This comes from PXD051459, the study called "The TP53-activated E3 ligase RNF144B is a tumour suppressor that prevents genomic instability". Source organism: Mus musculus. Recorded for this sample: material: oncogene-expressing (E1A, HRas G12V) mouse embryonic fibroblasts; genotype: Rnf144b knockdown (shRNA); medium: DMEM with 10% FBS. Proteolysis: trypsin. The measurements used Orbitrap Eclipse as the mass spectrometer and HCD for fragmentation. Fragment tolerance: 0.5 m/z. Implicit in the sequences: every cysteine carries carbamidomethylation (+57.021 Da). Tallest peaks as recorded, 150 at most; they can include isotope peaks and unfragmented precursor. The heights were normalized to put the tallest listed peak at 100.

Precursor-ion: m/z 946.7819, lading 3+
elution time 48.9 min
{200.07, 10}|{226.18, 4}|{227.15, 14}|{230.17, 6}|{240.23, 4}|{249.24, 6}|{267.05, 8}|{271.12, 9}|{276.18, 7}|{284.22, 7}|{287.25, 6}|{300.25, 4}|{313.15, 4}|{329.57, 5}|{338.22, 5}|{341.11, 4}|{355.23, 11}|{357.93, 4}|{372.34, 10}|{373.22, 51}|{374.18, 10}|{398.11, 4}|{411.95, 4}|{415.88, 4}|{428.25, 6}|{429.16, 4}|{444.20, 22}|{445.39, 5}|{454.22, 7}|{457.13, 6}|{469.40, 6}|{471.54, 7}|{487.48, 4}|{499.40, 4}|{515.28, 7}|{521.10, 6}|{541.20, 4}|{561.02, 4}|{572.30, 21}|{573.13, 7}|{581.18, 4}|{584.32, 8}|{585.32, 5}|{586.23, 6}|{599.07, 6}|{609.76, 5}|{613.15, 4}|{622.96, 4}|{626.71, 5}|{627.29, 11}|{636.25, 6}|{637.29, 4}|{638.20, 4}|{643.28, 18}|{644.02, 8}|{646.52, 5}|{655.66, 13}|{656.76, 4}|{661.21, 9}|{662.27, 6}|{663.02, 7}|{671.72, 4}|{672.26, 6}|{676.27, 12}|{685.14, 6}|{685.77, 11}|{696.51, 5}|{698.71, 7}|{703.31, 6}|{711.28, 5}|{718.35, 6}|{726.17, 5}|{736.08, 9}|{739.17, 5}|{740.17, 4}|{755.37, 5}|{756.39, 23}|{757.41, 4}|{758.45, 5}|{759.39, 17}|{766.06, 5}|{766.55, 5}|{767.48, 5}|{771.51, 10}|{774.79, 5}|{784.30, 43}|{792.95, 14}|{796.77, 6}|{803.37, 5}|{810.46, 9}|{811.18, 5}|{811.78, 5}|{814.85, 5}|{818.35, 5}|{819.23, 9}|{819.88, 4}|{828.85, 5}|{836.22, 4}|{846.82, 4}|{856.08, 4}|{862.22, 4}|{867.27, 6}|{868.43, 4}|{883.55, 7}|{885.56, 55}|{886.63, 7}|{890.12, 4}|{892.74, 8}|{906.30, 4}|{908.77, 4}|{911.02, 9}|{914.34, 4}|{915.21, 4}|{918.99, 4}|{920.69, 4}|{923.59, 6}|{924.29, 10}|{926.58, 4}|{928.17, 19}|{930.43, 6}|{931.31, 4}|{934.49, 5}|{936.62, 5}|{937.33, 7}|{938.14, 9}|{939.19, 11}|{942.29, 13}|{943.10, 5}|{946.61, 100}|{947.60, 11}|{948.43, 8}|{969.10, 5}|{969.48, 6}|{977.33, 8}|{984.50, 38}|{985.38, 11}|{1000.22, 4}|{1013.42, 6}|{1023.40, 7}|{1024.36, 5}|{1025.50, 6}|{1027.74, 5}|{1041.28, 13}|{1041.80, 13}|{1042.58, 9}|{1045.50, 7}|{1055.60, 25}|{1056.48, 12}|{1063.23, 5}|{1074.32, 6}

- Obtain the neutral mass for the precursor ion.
  Using (m/z − 1.00728) × 3, the mass is 2837.324 Da.

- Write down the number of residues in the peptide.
  A total of 28 residues.

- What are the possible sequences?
  EHATCGQTGVDNVQSAQAVELAGAAPEK
Assignment confidence: very high, 99%

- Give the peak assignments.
    276.18 y2
  373.22 y3
  444.20 y4
  515.28 y5
  572.30 y6
  643.28 y7
  756.39 y8
  885.56 y9
  984.50 y10
  1055.60 y11
  267.05 b2
  338.22 b3
  300.25 b5++
  784.30 b7
  942.29 b9
  792.95 b15++
  928.17 b18++
  355.23 y3-H2O
  581.18 b5-H2O
  638.20 b6-H2O
  1023.40 b10-H2O
  914.34 a9
  977.33 b19++ or y20++
  374.18 y3 M+1
  445.39 y4 M+1
  573.13 y6 M+1
  757.41 y8 M+1
  886.63 y9 M+1
  943.10 b9 M+1
  985.38 y10 M+1
  1056.48 y11 M+1

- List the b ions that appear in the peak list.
  b2, b3, b5, b7, b9, b15 and b18.

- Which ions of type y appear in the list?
  y2, y3, y4, y5, y6, y7, y8, y9, y10 and y11.